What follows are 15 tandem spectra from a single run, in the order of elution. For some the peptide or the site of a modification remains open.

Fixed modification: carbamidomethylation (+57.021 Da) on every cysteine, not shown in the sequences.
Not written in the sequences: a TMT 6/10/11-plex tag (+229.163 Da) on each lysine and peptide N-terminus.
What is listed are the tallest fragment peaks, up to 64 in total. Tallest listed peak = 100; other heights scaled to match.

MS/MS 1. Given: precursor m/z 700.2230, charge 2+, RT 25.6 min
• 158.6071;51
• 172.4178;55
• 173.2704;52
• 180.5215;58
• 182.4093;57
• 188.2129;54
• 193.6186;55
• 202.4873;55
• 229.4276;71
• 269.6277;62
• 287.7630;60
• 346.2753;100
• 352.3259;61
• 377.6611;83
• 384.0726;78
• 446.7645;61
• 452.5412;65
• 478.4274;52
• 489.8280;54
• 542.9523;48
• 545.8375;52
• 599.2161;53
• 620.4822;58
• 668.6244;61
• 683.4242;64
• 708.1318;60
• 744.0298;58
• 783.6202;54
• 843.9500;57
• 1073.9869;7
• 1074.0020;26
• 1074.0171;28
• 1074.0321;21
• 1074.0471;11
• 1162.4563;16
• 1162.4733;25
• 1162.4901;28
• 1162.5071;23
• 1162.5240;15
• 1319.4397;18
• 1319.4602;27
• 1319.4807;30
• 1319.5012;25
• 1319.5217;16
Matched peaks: none
Suggested sequence: not identified

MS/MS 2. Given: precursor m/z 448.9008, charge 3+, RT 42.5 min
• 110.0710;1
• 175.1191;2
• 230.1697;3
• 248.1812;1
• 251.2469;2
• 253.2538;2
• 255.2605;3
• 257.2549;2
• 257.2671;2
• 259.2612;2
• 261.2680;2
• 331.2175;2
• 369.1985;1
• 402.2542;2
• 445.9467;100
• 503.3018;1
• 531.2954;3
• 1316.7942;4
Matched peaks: 110.0710 = immonium H; 175.1191 = y1+; 230.1697 = tag ion; 331.2175 = b1+; 369.1985 = y3+; 402.2542 = b2+; 503.3018 = a3+; 531.2954 = b3+
Suggested sequence: TAEM(ox)ANLGHR
Estimated confidence: 75%
Other possibilities: none

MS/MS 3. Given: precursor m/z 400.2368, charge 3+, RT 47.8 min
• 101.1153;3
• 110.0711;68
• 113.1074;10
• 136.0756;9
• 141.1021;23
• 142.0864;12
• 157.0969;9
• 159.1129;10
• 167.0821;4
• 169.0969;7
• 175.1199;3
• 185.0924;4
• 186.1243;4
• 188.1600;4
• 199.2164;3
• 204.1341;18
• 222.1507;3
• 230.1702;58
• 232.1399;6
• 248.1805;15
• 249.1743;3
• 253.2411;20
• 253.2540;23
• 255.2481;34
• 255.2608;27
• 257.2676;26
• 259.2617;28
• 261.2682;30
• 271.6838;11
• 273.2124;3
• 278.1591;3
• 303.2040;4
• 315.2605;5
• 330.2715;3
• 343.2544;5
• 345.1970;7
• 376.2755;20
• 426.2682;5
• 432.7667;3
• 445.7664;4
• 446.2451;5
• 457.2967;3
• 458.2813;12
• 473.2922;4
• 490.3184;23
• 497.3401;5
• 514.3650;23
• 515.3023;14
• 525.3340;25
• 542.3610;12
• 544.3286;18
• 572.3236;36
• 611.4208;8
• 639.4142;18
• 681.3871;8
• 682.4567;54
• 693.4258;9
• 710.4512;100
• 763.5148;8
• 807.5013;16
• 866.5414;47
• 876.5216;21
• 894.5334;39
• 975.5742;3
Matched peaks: 110.0711 = immonium H; 230.1702 = tag ion; 315.2605 = a1+; 343.2544 = b1+; 376.2755 = y1+; 458.2813 = b2+; 473.2922 = y2-NH3+; 490.3184 = y2+; 515.3023 = b3+; 544.3286 = a4+; 572.3236 = b4+
Suggested sequence: LDGGHNK
Estimated confidence: 85%
Other possibilities: none
Mods: only the fixed ones

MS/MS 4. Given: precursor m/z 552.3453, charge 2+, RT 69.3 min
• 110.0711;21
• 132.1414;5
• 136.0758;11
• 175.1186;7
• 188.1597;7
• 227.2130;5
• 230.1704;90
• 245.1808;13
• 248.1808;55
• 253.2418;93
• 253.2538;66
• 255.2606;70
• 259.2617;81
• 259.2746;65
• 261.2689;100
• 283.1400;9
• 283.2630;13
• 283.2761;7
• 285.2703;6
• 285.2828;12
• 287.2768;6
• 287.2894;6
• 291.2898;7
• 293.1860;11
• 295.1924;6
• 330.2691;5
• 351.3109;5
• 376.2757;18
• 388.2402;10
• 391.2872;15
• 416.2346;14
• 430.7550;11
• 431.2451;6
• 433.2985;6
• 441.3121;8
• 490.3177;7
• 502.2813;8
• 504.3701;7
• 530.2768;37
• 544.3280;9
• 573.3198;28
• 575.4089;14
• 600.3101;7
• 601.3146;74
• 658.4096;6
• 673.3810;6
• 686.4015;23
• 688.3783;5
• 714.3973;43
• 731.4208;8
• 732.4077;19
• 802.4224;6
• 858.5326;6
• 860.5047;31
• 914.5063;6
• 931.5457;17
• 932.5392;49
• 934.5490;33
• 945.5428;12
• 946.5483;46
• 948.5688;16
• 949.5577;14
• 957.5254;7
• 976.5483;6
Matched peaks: none
Suggested sequence: unknown

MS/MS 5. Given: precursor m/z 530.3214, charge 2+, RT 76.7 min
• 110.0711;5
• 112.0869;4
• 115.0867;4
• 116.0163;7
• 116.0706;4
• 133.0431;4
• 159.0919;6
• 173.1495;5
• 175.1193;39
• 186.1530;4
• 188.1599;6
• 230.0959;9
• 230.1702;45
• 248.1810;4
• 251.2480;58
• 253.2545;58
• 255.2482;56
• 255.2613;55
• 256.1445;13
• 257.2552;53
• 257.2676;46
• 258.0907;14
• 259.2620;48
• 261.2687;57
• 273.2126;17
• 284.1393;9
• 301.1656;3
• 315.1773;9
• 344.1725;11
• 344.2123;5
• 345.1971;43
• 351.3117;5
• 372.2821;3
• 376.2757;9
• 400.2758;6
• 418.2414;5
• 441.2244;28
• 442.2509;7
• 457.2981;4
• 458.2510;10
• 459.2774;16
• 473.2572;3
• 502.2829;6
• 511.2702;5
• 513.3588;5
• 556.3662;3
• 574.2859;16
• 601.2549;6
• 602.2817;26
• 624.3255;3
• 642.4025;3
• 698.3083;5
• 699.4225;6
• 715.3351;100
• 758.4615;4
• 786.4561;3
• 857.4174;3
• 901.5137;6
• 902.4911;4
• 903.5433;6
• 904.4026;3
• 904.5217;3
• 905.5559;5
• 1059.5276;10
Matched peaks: 112.0869 = immonium R-NH3; 175.1193 = y1+; 230.1702 = tag ion; 372.2821 = a2+; 400.2758 = b2+; 418.2414 = y4+; 513.3588 = b3+; 642.4025 = b4+; 699.4225 = b5+; 758.4615 = a6+; 786.4561 = b6+
Suggested sequence: GIIEGSVR
Estimated confidence: 80%
Other possibilities: none

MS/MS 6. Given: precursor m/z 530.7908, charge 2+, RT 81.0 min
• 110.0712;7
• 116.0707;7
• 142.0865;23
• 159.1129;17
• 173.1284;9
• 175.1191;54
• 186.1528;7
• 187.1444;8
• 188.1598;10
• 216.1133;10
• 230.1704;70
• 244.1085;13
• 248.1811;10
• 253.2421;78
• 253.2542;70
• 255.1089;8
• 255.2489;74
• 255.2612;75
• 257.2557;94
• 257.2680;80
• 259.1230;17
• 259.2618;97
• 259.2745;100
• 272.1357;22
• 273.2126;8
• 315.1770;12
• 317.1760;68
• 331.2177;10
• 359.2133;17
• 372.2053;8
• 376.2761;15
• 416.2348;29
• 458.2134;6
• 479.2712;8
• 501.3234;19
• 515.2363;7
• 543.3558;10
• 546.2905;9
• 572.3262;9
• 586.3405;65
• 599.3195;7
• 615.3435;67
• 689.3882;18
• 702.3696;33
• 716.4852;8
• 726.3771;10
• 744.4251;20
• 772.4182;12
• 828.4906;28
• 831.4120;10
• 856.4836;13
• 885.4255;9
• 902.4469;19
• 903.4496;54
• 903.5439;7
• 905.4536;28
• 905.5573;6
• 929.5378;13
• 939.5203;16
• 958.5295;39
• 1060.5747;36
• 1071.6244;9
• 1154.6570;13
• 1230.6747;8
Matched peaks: 175.1191 = y1+; 230.1704 = tag ion; 272.1357 = y2-NH3+; 331.2177 = a1+; 359.2133 = b1+; 416.2348 = b2+; 458.2134 = y3-NH3+; 501.3234 = a3+; 515.2363 = y4-NH3+; 586.3405 = b4+; 702.3696 = y6+; 744.4251 = a5+; 772.4182 = b5+; 1060.5747 = prec+
Suggested sequence: EGIGWNR
Estimated confidence: 65%
Other possibilities: none

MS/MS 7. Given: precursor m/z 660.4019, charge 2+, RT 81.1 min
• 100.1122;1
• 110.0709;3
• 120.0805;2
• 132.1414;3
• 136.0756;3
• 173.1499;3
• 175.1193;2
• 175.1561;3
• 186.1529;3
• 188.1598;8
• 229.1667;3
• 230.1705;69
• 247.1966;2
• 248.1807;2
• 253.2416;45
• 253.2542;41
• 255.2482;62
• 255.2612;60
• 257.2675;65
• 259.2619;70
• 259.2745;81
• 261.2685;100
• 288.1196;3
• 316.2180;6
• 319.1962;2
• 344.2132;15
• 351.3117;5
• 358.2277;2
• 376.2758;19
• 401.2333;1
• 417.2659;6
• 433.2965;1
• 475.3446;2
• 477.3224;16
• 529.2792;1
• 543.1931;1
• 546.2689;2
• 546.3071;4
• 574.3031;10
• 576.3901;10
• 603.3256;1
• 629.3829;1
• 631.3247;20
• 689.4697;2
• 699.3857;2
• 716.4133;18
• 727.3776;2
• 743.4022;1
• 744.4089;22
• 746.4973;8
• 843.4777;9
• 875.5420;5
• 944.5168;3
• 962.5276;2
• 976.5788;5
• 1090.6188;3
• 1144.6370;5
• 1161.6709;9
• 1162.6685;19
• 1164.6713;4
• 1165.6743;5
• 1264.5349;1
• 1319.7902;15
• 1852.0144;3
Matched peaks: 230.1705 = tag ion; 316.2180 = a1+; 344.2132 = b1+; 376.2758 = y1+; 417.2659 = a2+; 477.3224 = y2+; 546.3071 = a3+; 574.3031 = b3+; 576.3901 = y3+; 603.3256 = a4+; 631.3247 = b4+; 689.4697 = y4+; 716.4133 = a5+; 727.3776 = b5-NH3+; 744.4089 = b5+; 746.4973 = y5+; 843.4777 = b6+; 875.5420 = y6+; 944.5168 = b7+; 976.5788 = y7+; 1319.7902 = prec+
Suggested sequence: NTEGLVTK
Estimated confidence: 98%
Other possibilities: none
Mods: only the fixed ones

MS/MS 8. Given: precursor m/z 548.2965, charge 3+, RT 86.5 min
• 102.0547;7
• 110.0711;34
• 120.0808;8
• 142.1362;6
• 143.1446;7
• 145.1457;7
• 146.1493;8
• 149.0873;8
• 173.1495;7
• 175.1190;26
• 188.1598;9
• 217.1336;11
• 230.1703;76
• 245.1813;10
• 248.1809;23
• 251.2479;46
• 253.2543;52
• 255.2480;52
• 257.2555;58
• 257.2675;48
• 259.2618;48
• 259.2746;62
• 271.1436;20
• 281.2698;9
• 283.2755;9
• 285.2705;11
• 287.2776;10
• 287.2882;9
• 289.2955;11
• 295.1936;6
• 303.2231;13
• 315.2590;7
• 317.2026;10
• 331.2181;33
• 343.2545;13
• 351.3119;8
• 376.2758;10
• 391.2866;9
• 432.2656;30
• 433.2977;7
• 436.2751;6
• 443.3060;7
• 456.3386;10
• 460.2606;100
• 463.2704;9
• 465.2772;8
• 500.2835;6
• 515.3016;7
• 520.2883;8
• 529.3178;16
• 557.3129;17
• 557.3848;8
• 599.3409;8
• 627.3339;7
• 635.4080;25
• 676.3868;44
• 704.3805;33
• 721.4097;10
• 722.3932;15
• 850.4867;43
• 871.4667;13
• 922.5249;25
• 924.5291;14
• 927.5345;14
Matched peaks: none
Suggested sequence: not identified

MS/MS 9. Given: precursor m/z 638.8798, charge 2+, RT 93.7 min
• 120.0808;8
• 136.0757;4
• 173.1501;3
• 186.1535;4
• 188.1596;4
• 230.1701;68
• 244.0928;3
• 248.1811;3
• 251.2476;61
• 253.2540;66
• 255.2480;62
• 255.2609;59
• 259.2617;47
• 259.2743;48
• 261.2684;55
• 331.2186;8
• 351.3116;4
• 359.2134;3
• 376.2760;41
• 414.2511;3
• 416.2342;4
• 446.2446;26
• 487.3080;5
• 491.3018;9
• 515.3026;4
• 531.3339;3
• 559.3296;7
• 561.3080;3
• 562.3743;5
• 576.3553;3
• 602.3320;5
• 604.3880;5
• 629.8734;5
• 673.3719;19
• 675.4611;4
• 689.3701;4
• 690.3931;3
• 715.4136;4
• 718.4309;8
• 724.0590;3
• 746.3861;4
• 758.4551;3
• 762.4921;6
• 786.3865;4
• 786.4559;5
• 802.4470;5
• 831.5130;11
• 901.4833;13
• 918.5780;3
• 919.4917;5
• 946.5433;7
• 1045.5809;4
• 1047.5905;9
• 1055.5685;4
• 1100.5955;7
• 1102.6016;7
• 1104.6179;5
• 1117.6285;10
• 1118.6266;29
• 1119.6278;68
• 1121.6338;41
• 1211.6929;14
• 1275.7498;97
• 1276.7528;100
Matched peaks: 230.1701 = tag ion; 331.2186 = b1+; 376.2760 = y1+; 446.2446 = b2+; 491.3018 = y2+; 531.3339 = a3+; 559.3296 = b3+; 604.3880 = y3+; 629.8734 = prec-H2O++; 673.3719 = b4+; 718.4309 = y4+; 786.4559 = b5+; 831.5130 = y5+; 901.4833 = b6+; 946.5433 = y6+; 1276.7528 = prec+
Suggested sequence: TDLNIDK
Estimated confidence: 90%
Other possibilities: none
Mods: only the fixed ones

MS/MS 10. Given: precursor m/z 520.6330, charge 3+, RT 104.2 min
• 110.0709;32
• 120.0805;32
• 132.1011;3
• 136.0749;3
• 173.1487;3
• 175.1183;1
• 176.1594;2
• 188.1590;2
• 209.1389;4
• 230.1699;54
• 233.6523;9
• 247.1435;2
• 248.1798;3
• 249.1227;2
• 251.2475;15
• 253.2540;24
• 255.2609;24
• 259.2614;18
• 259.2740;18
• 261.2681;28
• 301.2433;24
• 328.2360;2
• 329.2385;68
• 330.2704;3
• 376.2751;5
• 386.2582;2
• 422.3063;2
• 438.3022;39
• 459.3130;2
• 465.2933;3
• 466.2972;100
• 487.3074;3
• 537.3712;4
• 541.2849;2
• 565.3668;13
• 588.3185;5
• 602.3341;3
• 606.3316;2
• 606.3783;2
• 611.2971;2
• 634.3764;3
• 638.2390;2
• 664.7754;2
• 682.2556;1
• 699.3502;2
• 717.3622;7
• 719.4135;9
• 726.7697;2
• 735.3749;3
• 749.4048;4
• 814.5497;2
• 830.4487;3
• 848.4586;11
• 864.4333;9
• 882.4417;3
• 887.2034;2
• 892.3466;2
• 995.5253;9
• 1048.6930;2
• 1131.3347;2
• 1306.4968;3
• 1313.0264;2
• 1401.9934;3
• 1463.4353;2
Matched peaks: 110.0709 = immonium H; 120.0805 = immonium F; 132.1011 = y1+; 230.1699 = tag ion; 233.6523 = b2++; 247.1435 = internal-VF; 301.2433 = a1+; 329.2385 = b1+; 438.3022 = a2+; 459.3130 = internal-EK-CO; 466.2972 = b2+; 487.3074 = internal-EK; 537.3712 = a3+; 565.3668 = b3+; 588.3185 = internal-KDD; 602.3341 = internal-EKD; 634.3764 = internal-FEK; 717.3622 = internal-EKDD; 719.4135 = y4+; 749.4048 = internal-FEKD; 830.4487 = y5-H2O+; 848.4586 = y5+; 995.5253 = y6+
Suggested sequence: VHVFEKDDI
Estimated confidence: 90%
Other possibilities: none
Mods: only the fixed ones

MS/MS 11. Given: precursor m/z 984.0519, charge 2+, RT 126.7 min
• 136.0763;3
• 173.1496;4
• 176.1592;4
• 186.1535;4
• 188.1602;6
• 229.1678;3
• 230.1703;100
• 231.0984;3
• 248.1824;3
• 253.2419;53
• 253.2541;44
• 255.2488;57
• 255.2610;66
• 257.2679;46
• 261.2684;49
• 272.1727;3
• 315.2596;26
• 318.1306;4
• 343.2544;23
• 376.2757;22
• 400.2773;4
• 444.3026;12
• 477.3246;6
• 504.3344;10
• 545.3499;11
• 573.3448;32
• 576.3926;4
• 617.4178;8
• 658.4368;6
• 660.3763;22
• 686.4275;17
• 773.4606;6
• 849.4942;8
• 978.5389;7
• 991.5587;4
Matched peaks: 230.1703 = tag ion; 315.2596 = a1+; 343.2544 = b1+; 376.2757 = y1+; 444.3026 = b2+; 477.3246 = y2+; 545.3499 = b3+; 576.3926 = y3+; 660.3763 = b4+; 773.4606 = b5+
Suggested sequence: ITTDITISSDDVTK
Estimated confidence: 95%
Other possibilities: none
Mods: only the fixed ones

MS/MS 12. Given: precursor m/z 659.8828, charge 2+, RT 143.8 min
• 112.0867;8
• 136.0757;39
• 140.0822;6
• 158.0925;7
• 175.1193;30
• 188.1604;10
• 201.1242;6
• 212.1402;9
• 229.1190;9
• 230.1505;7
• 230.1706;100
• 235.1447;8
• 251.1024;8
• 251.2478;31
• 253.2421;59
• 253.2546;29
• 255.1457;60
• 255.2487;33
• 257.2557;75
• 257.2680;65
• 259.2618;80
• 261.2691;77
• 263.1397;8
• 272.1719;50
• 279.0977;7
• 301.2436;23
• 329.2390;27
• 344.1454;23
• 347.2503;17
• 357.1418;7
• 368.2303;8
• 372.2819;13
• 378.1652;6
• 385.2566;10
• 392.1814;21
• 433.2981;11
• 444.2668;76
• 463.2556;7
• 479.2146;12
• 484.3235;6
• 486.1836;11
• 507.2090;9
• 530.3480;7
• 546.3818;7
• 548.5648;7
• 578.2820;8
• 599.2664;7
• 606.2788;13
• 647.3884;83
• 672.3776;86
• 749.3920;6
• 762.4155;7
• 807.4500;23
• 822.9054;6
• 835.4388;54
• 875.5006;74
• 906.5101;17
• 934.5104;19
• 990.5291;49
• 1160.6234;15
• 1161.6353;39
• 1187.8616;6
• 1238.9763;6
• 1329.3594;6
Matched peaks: 112.0867 = immonium R-NH3; 136.0757 = immonium Y; 158.0925 = y1-NH3+; 175.1193 = y1+; 230.1706 = tag ion; 368.2303 = y3-NH3+; 378.1652 = internal-DYV; 385.2566 = y3+; 484.3235 = y4+; 647.3884 = y5+; 672.3776 = b4+; 762.4155 = y6+; 807.4500 = a5+; 835.4388 = b5+; 906.5101 = a6+; 934.5104 = b6+
Suggested sequence: IVDDYVPLR
Estimated confidence: 50%
Other possibilities: VIDDYVPLR - 25%

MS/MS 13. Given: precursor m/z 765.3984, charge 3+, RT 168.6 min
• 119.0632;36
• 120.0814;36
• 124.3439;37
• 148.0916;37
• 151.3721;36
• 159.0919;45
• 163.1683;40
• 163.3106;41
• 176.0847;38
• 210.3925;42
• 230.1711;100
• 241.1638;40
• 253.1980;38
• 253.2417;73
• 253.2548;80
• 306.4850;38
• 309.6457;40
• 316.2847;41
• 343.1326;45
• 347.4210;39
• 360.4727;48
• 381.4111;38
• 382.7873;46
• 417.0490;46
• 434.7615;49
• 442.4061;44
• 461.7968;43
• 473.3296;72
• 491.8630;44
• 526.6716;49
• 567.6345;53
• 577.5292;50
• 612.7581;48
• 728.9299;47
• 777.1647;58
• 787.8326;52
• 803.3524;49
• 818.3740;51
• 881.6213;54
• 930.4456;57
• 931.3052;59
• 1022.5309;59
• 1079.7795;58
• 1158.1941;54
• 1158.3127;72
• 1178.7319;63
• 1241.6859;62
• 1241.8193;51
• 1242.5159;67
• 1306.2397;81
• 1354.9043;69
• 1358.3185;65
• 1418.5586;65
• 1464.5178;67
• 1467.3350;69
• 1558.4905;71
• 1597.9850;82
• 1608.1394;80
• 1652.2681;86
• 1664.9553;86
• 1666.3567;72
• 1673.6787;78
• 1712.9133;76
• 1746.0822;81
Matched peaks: none
Suggested sequence: unidentified

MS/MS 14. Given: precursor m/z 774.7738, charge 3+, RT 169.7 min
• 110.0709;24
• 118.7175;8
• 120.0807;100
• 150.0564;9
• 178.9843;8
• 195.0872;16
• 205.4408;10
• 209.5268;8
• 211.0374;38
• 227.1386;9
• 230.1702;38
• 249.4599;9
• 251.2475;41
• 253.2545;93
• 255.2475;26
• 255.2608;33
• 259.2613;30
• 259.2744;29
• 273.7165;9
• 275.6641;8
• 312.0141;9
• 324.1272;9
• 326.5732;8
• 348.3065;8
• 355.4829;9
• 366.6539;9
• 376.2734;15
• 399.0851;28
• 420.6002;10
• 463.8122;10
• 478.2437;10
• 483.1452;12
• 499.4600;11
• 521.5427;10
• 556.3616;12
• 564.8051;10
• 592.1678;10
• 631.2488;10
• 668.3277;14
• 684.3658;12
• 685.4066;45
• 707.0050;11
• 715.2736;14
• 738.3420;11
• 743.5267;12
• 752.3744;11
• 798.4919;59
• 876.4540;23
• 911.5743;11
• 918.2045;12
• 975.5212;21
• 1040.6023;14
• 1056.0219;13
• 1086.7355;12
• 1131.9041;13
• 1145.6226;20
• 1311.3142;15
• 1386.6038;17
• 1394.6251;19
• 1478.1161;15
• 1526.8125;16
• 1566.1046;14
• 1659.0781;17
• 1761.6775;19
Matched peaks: 110.0709 = immonium H; 230.1702 = tag ion; 324.1272 = internal-EHG; 376.2734 = y1+; 556.3616 = b3+; 564.8051 = y8-NH3++; 685.4066 = b4+; 798.4919 = b5+; 876.4540 = y5+; 911.5743 = b6+; 975.5212 = y6+; 1040.6023 = b7+; 1145.6226 = y8+
Suggested sequence: NLVEIIEHGLVDEQQK
Estimated confidence: 95%
Other possibilities: none
Mods: only the fixed ones

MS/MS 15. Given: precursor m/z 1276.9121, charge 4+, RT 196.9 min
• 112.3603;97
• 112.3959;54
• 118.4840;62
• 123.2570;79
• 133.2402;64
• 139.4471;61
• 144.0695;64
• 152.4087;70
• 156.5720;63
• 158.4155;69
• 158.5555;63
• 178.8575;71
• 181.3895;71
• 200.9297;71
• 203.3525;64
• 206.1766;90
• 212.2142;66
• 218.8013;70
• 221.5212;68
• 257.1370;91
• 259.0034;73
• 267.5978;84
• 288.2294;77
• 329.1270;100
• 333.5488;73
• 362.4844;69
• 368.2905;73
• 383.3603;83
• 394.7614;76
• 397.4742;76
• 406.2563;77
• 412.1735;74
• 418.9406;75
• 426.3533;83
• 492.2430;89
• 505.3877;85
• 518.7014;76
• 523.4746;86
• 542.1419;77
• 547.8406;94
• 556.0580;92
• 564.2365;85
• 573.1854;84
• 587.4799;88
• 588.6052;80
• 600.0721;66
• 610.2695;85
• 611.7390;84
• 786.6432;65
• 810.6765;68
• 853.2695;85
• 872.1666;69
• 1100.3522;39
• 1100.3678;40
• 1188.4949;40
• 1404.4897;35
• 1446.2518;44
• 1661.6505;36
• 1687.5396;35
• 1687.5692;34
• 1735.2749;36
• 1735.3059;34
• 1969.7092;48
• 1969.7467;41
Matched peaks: none
Suggested sequence: no reliable match

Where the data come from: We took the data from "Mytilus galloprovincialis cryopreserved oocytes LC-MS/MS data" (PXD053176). Origin (species): Mytilus galloprovincialis. The study tests how two cryoprotectants, dimethyl sulfoxide and ethylene glycol, affect Mediterranean mussel oocytes, either alone with flash freezing or followed by monitored slow freezing, against seawater controls. Oocytes from four females were split into five treatments. The 20 samples were TMT-labelled and pooled, so each run holds a mix of conditions. The sample: material: oocytes; multiplexed conditions: seawater control, DMSO 1.5 M, ethylene glycol 1.5 M, each cryoprotectant with flash freezing or monitored slow freezing; fraction: 4. Protease: trypsin. The spectra were recorded on LTQ Orbitrap Elite.